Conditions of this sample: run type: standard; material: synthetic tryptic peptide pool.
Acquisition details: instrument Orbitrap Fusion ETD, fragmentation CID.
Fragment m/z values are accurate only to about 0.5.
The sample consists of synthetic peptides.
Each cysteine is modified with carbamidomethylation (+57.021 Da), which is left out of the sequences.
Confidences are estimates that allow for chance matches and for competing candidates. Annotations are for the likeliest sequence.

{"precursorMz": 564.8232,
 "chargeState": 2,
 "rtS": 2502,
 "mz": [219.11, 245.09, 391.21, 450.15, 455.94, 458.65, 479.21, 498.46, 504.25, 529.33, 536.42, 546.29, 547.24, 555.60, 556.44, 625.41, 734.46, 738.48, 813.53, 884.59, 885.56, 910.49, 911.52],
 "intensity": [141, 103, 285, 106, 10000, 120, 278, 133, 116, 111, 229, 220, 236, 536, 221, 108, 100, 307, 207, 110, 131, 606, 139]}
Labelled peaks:
391.21 → y3
504.25 → y4
813.53 → y7
910.49 → y8
455.94 → y8^2+
219.11 → b2
625.41 → b6
738.48 → b7
911.52 → y8 13C
Assignment: FAPPLVIKED (99%)
Modifications: none
Precursor error: +8.1 ppm
Share of listed intensity explained: 82%
Backbone bonds with an ion: 4 of 9
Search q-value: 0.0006
Specificity: one end was not made by the enzyme